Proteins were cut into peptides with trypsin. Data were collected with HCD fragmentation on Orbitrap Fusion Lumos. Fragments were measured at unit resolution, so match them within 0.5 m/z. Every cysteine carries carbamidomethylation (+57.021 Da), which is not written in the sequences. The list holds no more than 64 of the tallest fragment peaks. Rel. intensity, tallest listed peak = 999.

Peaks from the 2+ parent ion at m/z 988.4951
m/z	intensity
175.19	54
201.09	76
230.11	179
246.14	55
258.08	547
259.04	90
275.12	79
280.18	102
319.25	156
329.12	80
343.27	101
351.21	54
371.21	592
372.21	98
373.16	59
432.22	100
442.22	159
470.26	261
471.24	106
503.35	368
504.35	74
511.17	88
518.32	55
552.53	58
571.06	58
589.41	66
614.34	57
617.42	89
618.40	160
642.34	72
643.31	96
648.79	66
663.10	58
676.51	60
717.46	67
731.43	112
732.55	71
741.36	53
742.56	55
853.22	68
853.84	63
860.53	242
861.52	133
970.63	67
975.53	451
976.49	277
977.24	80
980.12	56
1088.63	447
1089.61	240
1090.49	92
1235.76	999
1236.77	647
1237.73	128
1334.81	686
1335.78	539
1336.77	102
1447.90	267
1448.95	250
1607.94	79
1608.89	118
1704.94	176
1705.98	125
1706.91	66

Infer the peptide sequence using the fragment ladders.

From precursor m/z 988.4951 and charge 2+, the neutral mass comes to 1974.976 Da.

Series: y; read from: C-terminus; start: water plus a proton (19.018):
y1 175.19: +156.17 = R
y3 319.25: +144.06 = tentatively G + S, order unknown
y4 432.22: +112.97 = L/I
y5 503.35: +71.13 = A
y6 618.40: +115.05 = D
y7 731.43: +113.03 = L/I
y8 860.53: +129.10 = E
y9 975.53: +115.00 = D
y10 1088.63: +113.10 = L/I
y11 1235.76: +147.13 = F
y12 1334.81: +99.05 = V
y13 1447.90: +113.09 = L/I
y14 1607.94: +160.04 = C(+57.02)
y15 1704.94: +97.00 = P
From the final y ion to the full peptide (MH+): 271.04 = tentatively D + R, order unknown

b series, N-terminal end first, starting from the mass of a proton (1.007):
b2 201.09: +200.08 = tentatively A + E, or L/I + S, or T + V, order unknown
b? 642.34: +441.25 = a stretch of undetermined residues
b? 741.36: +99.02 = V

Given the precursor mass, the b ion at 201.09 and the y ion at 1704.94 break bonds that are 70.96 apart: A

These steps get as far as (200.08 Da)APCLVFLDELDAL(144.06 Da)R, leaving the gaps open. L is written for L/I.

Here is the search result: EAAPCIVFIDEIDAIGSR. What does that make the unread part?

200.08 Da is EA, whose residues add up to 200.080.
144.06 Da is GS, whose residues add up to 144.053.
The peptide's calculated mass is 1974.972 Da.

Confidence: 99%
Fragment matches:
* 175.19 = y1
* 319.25 = y3
* 432.22 = y4
* 503.35 = y5
* 618.40 = y6
* 731.43 = y7
* 860.53 = y8
* 975.53 = y9
* 1088.63 = y10
* 1235.76 = y11
* 1334.81 = y12
* 1447.90 = y13
* 1607.94 = y14
* 1704.94 = y15
* 853.22 = y15(2+)
* 201.09 = b2
* 642.34 = b6
* 741.36 = b7
* 351.21 = b4-18
* 511.17 = b5-18
* 614.34 = a6
* 504.35 = y5 isotope
* 861.52 = y8 isotope
* 976.49 = y9 isotope
* 1089.61 = y10 isotope
* 1236.77 = y11 isotope
* 1335.78 = y12 isotope
* 1448.95 = y13 isotope
* 1705.98 = y15 isotope